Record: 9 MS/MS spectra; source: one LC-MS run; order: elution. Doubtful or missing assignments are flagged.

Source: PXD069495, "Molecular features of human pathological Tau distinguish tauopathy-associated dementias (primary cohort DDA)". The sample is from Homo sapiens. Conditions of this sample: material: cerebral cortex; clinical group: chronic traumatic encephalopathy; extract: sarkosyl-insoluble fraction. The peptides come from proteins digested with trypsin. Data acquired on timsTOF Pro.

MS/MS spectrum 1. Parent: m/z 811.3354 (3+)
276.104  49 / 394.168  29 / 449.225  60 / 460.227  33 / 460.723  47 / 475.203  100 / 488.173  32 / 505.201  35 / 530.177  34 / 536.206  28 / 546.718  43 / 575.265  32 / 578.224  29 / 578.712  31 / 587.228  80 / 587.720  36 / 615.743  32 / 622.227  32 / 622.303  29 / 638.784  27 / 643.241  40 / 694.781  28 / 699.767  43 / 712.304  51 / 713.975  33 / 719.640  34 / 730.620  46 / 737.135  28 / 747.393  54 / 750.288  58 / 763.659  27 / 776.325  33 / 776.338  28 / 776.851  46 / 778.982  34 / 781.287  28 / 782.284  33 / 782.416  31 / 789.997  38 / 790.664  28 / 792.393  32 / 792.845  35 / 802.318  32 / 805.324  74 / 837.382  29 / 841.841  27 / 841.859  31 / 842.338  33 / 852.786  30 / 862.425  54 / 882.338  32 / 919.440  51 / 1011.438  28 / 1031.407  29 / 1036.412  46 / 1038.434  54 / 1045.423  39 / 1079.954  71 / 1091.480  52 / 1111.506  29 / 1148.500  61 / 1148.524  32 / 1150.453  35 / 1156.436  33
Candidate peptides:
* MQAQM[+31.9898]QMQM[+15.9949]QGGDGDGGALGHHV 65%
* M[+31.9898]QAQMQMQM[+15.9949]QGGDGDGGALGHHV 20%
* another sequence or form 15%
Ion assignments, taking the likeliest candidate:
- y_4, 449.225
- y_10++, 460.227
- b_5, 622.227
- y_14++, 638.784
- y_15++, 712.304
- y_8, 747.393
- b_6, 750.288
- y_16++, 776.338
- precursor-CH4SO+++, 789.997
- precursor-H2O+++, 805.324
- y_17++, 841.859
- y_9, 862.425
- y_10, 919.440
- y_12, 1091.480
- y_13, 1148.500
- b_9, 1156.436

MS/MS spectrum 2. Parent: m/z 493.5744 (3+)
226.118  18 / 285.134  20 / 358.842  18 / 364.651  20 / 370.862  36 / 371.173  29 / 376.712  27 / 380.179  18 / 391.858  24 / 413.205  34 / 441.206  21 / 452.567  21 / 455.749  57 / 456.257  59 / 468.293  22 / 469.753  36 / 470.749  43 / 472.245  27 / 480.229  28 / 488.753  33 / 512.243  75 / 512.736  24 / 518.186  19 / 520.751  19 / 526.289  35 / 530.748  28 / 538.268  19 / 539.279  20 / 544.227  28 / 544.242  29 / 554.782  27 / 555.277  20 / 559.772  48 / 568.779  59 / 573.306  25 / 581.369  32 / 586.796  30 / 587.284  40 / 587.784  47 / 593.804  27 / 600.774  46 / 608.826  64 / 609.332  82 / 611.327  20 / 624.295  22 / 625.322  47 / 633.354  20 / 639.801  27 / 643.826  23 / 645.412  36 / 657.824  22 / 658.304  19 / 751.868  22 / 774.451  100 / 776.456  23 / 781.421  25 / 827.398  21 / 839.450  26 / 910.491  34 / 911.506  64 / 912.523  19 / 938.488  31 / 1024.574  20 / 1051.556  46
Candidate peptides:
* DM[+15.9949]ASFHERPIIF 99%
PTMs: oxidation on M2; Monoisotopic mass: 1477.7024 Da; Bond coverage: 6 of 11
Ion assignments:
- y_7++, 456.257
- y_9++, 573.306
- b_10++, 600.774
- y_10++, 608.826
- y_10++ M+1, 609.332
- y_5, 645.412
- y_6, 774.451
- y_7, 911.506

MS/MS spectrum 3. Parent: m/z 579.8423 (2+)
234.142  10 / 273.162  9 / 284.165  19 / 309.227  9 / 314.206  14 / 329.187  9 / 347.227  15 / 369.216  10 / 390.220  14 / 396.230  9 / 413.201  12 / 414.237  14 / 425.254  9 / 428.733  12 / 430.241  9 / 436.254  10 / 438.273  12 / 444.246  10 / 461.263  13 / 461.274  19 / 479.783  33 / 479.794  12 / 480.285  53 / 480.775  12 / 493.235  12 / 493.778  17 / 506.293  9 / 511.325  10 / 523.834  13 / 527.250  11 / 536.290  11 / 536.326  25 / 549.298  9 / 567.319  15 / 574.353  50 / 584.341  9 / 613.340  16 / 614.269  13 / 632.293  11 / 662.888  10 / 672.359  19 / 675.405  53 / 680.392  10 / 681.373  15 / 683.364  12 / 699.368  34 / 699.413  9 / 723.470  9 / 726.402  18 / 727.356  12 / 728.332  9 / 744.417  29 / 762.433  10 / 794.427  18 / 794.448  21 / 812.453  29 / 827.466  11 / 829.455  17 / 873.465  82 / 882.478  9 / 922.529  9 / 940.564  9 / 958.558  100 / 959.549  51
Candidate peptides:
* SLLT[-18.0106]STINSIK 50%
* SLLTS[-18.0106]TINSIK 40%
Ion assignments, taking the likeliest candidate:
- b_3, 314.206
- y_3, 347.227
- y_8-H2O++, 414.237
- y_4-NH3, 444.246
- y_4, 461.274
- y_9++, 479.783
- y_10++, 536.326
- b_6-H2O, 567.319
- y_5, 574.353
- y_6, 675.405
- b_7-H2O, 680.392
- y_7-H2O, 744.417
- y_7, 762.433
- b_8-H2O, 794.448
- b_8, 812.453
- y_8-H2O, 827.466
- y_9-H2O, 940.564
- y_9, 958.558

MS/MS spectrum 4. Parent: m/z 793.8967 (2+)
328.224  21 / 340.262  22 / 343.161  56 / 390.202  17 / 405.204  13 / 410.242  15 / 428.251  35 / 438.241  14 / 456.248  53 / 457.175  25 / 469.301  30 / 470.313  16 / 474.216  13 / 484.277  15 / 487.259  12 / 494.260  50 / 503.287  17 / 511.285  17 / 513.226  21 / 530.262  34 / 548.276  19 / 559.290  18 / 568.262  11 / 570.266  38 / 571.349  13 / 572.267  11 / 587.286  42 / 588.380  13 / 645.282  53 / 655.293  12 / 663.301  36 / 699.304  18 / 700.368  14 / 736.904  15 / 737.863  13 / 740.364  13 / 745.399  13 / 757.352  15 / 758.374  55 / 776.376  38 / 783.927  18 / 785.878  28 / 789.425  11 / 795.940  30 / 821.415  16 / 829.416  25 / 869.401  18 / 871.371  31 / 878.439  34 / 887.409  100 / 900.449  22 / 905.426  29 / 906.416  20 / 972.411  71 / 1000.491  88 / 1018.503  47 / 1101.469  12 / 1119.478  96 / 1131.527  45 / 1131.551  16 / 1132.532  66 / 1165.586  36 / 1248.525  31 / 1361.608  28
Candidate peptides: unidentified

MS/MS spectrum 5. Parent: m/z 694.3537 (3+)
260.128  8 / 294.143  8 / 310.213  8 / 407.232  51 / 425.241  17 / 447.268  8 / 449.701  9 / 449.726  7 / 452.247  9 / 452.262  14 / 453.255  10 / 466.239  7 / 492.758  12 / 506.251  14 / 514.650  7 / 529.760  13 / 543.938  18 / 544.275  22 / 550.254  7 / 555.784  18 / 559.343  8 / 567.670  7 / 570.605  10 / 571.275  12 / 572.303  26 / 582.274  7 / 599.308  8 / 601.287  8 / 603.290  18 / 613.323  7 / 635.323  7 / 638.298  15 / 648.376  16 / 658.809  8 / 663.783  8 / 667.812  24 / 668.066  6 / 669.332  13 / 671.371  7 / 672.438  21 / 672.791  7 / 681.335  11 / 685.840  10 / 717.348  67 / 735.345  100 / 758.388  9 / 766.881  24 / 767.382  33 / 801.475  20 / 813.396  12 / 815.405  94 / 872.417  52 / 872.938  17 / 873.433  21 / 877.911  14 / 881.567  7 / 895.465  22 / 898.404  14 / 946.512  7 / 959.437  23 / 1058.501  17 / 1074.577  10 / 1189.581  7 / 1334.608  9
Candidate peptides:
* [-18.0106]-ELLNPVVEFVSHPSTTC[+71.0371]R 70%
* another sequence or form 30%
Ion assignments:
- a_3, 310.213
- int(PVVE), 425.241
- b_4, 452.247
- y_9++, 529.760
- y_10++, 603.290
- y_5, 638.298
- b_6, 648.376
- y_11-H2O++, 658.809
- y_11++, 667.812
- y_12++, 717.348
- y_6, 735.345
- y_13++, 766.881
- y_13++ M+1, 767.382
- y_14++, 815.405
- y_7, 872.417
- y_8, 959.437
- y_9, 1058.501
- y_11, 1334.608

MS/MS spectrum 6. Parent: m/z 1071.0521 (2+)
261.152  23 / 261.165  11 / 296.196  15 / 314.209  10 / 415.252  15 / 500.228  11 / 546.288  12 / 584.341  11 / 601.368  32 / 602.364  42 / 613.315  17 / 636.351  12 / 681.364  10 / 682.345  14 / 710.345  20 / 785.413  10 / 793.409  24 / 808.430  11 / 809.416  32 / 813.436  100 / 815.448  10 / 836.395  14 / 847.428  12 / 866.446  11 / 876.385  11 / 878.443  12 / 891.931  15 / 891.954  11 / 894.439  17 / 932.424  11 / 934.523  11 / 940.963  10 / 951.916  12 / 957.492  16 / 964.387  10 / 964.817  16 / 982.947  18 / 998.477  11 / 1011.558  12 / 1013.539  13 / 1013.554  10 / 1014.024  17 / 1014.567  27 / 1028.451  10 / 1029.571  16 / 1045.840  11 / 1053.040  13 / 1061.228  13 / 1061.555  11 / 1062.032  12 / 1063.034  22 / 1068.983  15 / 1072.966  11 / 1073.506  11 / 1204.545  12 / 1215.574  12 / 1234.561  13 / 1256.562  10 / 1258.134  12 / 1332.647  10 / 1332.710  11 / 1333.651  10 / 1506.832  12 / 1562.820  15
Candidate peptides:
* N[+0.9840]LSLSGHVGFDSLPDQLVNK 65%
* another sequence or form 35%
Ion assignments:
- y_2, 261.152
- int(LSL-H2O), 296.196
- int(LSL), 314.209
- y_5-NH3, 584.341
- y_5, 601.368
- b_7, 710.345
- b_8, 809.416
- y_7, 813.436
- b_9, 866.446
- b_18++, 940.963
- y_19++, 1013.539
- y_9, 1013.554
- precursor-H2O++, 1062.032
- b_12, 1215.574

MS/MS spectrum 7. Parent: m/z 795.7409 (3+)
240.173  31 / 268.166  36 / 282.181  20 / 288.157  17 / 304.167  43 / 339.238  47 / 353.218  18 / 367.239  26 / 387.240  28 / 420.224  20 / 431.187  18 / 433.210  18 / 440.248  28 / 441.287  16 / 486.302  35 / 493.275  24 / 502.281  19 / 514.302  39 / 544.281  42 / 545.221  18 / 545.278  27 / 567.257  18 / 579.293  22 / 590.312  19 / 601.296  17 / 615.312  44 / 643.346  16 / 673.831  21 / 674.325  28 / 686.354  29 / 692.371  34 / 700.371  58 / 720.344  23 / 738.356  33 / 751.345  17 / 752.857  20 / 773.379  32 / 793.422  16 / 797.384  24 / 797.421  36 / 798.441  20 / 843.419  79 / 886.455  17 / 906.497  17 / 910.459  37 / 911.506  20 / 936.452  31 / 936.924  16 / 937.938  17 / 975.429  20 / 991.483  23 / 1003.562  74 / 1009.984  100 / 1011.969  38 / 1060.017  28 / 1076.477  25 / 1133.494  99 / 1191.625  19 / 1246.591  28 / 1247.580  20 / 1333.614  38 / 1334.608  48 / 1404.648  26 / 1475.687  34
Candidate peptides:
* GPLVFGEPIAASLGTDGT[-18.0106]HYWSK 50%
* GPLVFGEPIAASLGTD[-18.0106]GTHYWSK 30%
* GPLVFGEPIAASLGT[-18.0106]DGTHYWSK 10%
Ion assignments, taking the likeliest candidate:
- a_3, 240.173
- b_3, 268.166
- int(PIA), 282.181
- int(VFG), 304.167
- a_4, 339.238
- int(PIAA), 353.218
- b_4, 367.239
- y_3, 420.224
- int(VFGE), 433.210
- int(PIAAS), 440.248
- b_5, 514.302
- y_10++, 567.257
- int(PLVFGE), 643.346
- b_7, 700.371
- y_5, 720.344
- y_14++, 738.356
- b_8, 797.421
- y_16++, 843.419
- y_18++, 936.452
- y_8, 975.429
- y_19++, 1009.984
- y_9, 1076.477
- y_10, 1133.494
- y_11, 1246.591
- y_12, 1333.614
- y_12 M+1, 1334.608
- y_13, 1404.648
- y_14, 1475.687

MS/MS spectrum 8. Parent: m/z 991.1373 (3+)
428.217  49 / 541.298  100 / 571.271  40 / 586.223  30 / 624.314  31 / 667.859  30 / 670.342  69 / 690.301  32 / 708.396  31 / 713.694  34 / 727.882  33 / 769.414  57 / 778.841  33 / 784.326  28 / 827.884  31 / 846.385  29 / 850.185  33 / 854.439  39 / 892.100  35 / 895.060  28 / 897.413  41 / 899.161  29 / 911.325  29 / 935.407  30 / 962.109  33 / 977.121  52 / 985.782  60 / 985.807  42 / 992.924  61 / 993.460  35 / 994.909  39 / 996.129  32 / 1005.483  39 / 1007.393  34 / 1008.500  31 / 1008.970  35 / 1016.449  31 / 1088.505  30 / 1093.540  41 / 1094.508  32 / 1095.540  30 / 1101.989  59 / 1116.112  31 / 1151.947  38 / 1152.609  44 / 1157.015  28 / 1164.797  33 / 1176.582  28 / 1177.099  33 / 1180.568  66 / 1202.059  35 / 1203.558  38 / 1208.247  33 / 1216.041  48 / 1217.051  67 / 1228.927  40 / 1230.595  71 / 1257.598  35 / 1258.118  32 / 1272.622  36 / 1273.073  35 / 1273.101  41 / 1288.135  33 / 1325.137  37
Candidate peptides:
* VAEQLEVGMVGVNEGLISSVEC[+71.0371]PFGGVK and an iron(III) ion in place of three protons (+52.911 Da), position not fixed by the fragments 40%
* another sequence or form 60%
Ion assignments:
- b_4, 428.217
- b_5, 541.298
- b_6, 670.342
- b_7, 769.414
- y_10, 1093.540
- b_11-H2O, 1095.540
- y_21++, 1101.989
- y_11, 1180.568
- y_23++, 1216.041

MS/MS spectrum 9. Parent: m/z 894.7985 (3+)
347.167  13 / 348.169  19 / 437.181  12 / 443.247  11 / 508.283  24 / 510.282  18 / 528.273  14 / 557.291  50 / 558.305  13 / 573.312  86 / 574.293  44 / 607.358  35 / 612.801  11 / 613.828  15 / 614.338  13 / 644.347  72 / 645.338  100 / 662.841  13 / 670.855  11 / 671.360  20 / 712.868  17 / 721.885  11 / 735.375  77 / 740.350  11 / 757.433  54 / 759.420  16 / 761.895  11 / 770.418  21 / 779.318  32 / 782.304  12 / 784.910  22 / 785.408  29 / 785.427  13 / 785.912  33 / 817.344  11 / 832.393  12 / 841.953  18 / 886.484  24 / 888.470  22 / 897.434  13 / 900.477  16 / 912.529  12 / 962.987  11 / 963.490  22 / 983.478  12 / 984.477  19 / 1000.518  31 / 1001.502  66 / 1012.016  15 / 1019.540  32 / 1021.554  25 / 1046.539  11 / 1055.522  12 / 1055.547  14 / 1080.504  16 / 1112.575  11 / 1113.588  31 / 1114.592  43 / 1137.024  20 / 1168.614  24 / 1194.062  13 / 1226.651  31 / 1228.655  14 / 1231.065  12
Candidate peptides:
* SHIGLVYSQQINEVLDQ[+0.9840]LANLNGR 60%
* SHIGLVYSQQINEVLDQLANLN[+0.9840]GR 35%
Ion assignments, taking the likeliest candidate:
- b_5, 508.283
- b_10++, 557.291
- y_5, 573.312
- b_6, 607.358
- b_11++, 613.828
- y_6, 644.347
- y_12-H2O++, 662.841
- b_12++, 670.855
- b_13++, 735.375
- y_7, 757.433
- b_7, 770.418
- b_14++, 784.910
- y_14++, 785.408
- y_14++ M+1, 785.912
- y_8, 886.484
- b_17++, 963.490
- y_9-H2O, 983.478
- y_9-NH3, 984.477
- y_9, 1001.502
- b_19-H2O++, 1046.539
- b_19++, 1055.547
- b_20++, 1112.575
- b_10, 1113.588
- y_10, 1114.592
- b_11, 1226.651